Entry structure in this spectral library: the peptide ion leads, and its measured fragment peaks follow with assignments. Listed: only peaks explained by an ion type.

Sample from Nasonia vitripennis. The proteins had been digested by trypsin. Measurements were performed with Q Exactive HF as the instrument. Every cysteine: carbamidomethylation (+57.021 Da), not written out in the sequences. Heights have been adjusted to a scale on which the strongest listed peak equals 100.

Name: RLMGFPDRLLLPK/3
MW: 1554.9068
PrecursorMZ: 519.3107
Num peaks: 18
120.081 14 immonium F
129.102 27 y(1)-H2O
130.087 5 y(1)-NH3
147.113 16 y(1)
226.155 18 y(2)-H2O
227.138 2 y(2)-NH3
244.166 53 y(2)
370.263 5 y(6)²⁺
458.256 7 b(4)
487.256 7 b(8)²⁺
496.364 3 RLLL internal
543.798 12 b(9)²⁺
591.822 2 b(10)-NH3²⁺
600.341 52 b(10)²⁺
605.320 7 b(5)
648.368 4 b(11)-NH3²⁺
656.881 100 b(11)²⁺
817.401 8 b(7)
How sure: confident, 99%

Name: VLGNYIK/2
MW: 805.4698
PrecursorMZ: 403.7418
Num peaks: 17
72.081 75 immonium V
84.081 14 immonium K-NH3
86.097 100 immonium L/I
87.056 8 immonium N
129.102 20 y(1)-H2O
130.086 9 y(1)-NH3
136.076 24 immonium Y
147.112 22 y(1)
172.071 4 GN internal
185.165 52 a(2)
213.159 9 b(2)
260.196 10 y(2)
335.134 18 GNY internal
423.259 4 y(3)
448.218 7 LGNY internal
594.323 28 y(5)
707.407 6 y(6)
How sure: confident, 99%

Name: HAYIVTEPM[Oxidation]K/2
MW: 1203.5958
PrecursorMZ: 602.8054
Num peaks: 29
84.045 12 immonium E-H2O
84.081 41 immonium K-NH3
86.097 25 immonium L/I
102.055 7 immonium E
110.071 75 immonium H
129.102 90 y(1)-H2O
130.086 25 y(1)-NH3
136.075 42 immonium Y
147.112 44 y(1)
181.110 31 a(2)
199.108 5 EP-CO internal
209.103 100 b(2)
227.102 6 EP internal
245.095 6 PM[Oxidation] internal
327.202 29 y(3)-CH4SO
354.158 16 b(3)-H2O
372.168 15 b(3)
376.220 6 YIV internal
391.200 58 y(3)
485.252 15 b(4)
570.808 35 parent-CH4SO²⁺
584.323 12 b(5)
593.791 7 parent-H2O²⁺
720.367 7 y(6)
769.443 7 y(7)-CH4SO
814.408 11 b(7)
932.510 32 y(8)-CH4SO
996.502 26 y(8)
1067.543 6 y(9)
How sure: confident, 99%

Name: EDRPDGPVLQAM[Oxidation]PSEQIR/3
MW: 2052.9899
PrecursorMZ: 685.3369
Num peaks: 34
175.119 10 y(1)
200.103 3 QA internal
242.149 10 LQ internal
365.197 13 y(6)²⁺
384.166 5 b(7)²⁺
416.261 3 y(3)
433.701 5 b(8)²⁺
438.713 3 y(7)²⁺
490.246 7 b(9)²⁺
529.256 4 y(9)-H2O²⁺
554.274 7 b(10)²⁺
581.282 3 b(11)-NH3²⁺
589.792 12 b(11)²⁺
613.255 8 b(5)
632.336 8 y(5)
652.271 3 b(6)-H2O
664.006 17 parent-CH4SO³⁺
670.273 7 b(6)
711.374 3 y(6)-H2O
712.363 3 y(6)-NH3
729.388 100 y(6)
812.426 8 y(7)-CH4SO
838.405 9 a(8)
848.387 7 b(8)-H2O
866.399 38 b(8)
876.425 17 y(7)
883.461 13 y(8)-CH4SO
947.459 20 y(8)
951.489 6 a(9)
979.484 21 b(9)
1011.515 4 y(9)-CH4SO
1075.515 8 y(9)
1107.541 10 b(10)
1178.581 5 b(11)
How sure: confident, 99%

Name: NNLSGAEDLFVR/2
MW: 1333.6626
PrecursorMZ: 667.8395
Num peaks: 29
120.081 20 immonium F
173.128 3 LS-CO internal
175.118 15 y(1)
183.112 1 LS-H2O internal
200.139 5 NL-CO internal
201.098 7 a(2)
201.122 4 LS internal
211.081 3 b(2)-H2O
212.066 26 b(2)-NH3
228.135 2 NL internal
229.093 74 b(2)
274.186 4 y(2)
324.166 4 b(3)-H2O
325.149 13 b(3)-NH3
342.176 28 b(3)
412.180 4 b(4)-NH3
421.254 7 y(3)
429.206 3 b(4)
469.205 1 b(5)-NH3
486.224 1 b(5)
534.337 19 y(4)
649.365 11 y(5)
778.406 13 y(6)
849.442 11 y(7)
906.466 52 y(8)
975.490 3 y(9)-H2O
976.488 3 y(9)-H2O+i
993.497 100 y(9)
1106.583 28 y(10)
How sure: confident, 99%

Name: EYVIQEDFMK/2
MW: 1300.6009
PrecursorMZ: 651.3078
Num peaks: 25
101.071 9 immonium Q
102.055 12 a(1)
120.081 43 immonium F
129.102 73 y(1)-H2O
130.086 21 y(1)-NH3
136.075 41 immonium Y
147.112 31 y(1)
185.164 33 VI-CO internal
213.160 19 VI internal
242.149 16 IQ internal
265.118 100 a(2)
275.102 19 b(2)-H2O
278.152 14 y(2)
293.112 75 b(2)
373.134 9 QED internal
374.171 25 b(3)-H2O
425.218 21 y(3)
486.218 4 IQED internal
540.247 24 y(4)
669.291 35 y(5)
779.336 17 y(6)-H2O
780.323 46 y(6)-NH3
797.348 68 y(6)
910.433 91 y(7)
1009.500 37 y(8)
How sure: confident, 99%